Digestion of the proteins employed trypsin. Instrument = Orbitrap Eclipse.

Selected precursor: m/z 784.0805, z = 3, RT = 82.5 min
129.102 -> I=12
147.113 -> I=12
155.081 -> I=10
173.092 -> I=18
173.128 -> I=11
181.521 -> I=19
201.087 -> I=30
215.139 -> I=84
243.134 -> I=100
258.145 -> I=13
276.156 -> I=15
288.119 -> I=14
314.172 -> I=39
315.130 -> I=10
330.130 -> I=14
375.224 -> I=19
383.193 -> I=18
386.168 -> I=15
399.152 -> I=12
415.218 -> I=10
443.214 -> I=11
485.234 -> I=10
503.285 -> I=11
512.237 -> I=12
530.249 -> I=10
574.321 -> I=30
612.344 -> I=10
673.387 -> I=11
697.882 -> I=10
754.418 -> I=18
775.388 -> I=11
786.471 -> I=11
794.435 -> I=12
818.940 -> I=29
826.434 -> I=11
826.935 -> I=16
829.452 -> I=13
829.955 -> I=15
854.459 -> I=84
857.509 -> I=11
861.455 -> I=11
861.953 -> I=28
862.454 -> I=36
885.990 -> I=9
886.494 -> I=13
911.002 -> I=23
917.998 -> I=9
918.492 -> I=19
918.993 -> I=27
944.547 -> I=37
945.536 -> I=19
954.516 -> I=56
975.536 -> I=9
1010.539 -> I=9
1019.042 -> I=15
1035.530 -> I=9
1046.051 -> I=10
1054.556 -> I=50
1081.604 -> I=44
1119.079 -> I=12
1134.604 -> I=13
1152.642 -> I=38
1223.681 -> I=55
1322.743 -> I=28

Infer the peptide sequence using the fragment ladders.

Precursor m/z 784.0805, charge 3+, neutral mass 2349.220 Da.

y fragments, read from the C-terminus, starting with one water and one proton (19.018):
y1 147.113: +128.095 = K
y2 276.156: +129.043 = E
y3 375.224: +99.068 = V
y4 503.285: +128.061 = Q
y5 574.321: +71.036 = A
y6 673.387: +99.066 = V
y7 786.471: +113.084 = L/I
y8 857.509: +71.038 = A
y9 944.547: +87.038 = S
y10 1081.604: +137.057 = H
y11 1152.642: +71.038 = A
y12 1223.681: +71.039 = A
y13 1322.743: +99.062 = V
Between the last y ion and the whole peptide (MH+): 1027.48 = residues left unassigned

With a proton (1.007) as the starting point, the b ladder from the N-terminus reads:
b2 243.134: +242.127 = a gap that fits E + L/I, or K + N (order open)
b3 314.172: +71.038 = A
b4 443.214: +129.042 = E
b5 530.249: +87.035 = S

Across the two ladders, b 530.249 to the complement of y 1322.743: 498.24 = residues left unassigned

Partial sequence: {242.127}AES{498.24}VAAHSALVAQVEK. L is written for L/I.

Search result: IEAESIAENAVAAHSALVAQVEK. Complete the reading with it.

242.127 = IE (calculated 242.127)
498.24 = IAENA (calculated 498.244)
Calculated mass 2349.218 Da; observed 2349.220 Da.

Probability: 0.99
Fragment assignments: y(1)-H2O (129.102), y(1) (147.113), int EA-CO (173.092), int EA (201.087), a(2) (215.139), b(2) (243.134), y(2)-H2O (258.145), y(2) (276.156), int AES (288.119), b(3) (314.172), int AEN (315.130), int EAE (330.130), y(3) (375.224), int AENA (386.168), a(4) (415.218), b(4) (443.214), y(4) (503.285), b(5)-H2O (512.237), b(5) (530.249), y(5) (574.321), y(12)^2+ (612.344), y(6) (673.387), y(15)^2+ (754.418), y(7) (786.471), y(16)^2+ (818.940), y(17)^2+ (854.459), y(8) (857.509), y(18)^2+ (911.002), y(9) (944.547), y(19)^2+ (954.516), y(20)-NH3^2+ (1010.539), y(20)^2+ (1019.042), y(21)-NH3^2+ (1046.051), y(21)^2+ (1054.556), y(10) (1081.604), y(22)^2+ (1119.079), y(11) (1152.642), y(12) (1223.681), y(13) (1322.743)